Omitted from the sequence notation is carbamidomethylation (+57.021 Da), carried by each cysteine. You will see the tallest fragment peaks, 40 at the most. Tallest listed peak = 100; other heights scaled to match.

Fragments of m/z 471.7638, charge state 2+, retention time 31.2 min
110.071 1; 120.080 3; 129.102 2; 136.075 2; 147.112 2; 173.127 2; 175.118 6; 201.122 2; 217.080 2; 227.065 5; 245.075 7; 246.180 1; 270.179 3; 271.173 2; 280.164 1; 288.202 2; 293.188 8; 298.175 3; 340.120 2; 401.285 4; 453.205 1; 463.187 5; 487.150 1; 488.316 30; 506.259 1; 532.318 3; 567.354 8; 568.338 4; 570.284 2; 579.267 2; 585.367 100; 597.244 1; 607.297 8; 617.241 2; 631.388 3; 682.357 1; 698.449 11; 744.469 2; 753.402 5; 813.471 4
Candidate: EDLPSLLR
Match confidence: 99%
Modified residues: none; Chemical formula: C41H71N11O14; Matched intensity: 79%; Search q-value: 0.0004
Labelled peaks:
110.071 1 unknown; 120.080 3 unknown; 129.102 2 unknown; 136.075 2 unknown; 147.112 2 unknown; 173.127 2 SL-CO internal; 175.118 6 y(1); 201.122 2 SL internal; 217.080 2 a(2); 227.065 5 b(2)-H2O; 245.075 7 b(2); 246.180 1 unknown; 270.179 3 unknown; 271.173 2 y(2)-NH3; 280.164 1 LPS-H2O internal; 288.202 2 y(2); 293.188 8 y(5)²⁺; 298.175 3 LPS internal; 340.120 2 unknown; 401.285 4 y(3); 453.205 1 unknown; 463.187 5 unknown; 487.150 1 unknown; 488.316 30 y(4); 506.259 1 unknown; 532.318 3 unknown; 567.354 8 y(5)-H2O; 568.338 4 y(5)-NH3; 570.284 2 unknown; 579.267 2 unknown; 585.367 100 y(5); 597.244 1 unknown; 607.297 8 unknown; 617.241 2 unknown; 631.388 3 unknown; 682.357 1 unknown; 698.449 11 y(6); 744.469 2 unknown; 753.402 5 unknown; 813.471 4 y(7)

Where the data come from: The sample was taken from Polytomella sp. SAG 198.80. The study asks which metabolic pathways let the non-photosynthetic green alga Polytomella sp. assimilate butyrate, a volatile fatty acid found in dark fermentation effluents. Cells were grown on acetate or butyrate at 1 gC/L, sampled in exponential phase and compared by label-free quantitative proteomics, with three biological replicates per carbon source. Sample conditions: strain: SAG 198.80; material: cells; medium: HAP medium with acetate (1 gC/L); time: exponential growth phase. Cleavage enzyme: trypsin. The instrument in this experiment was Q Exactive HF.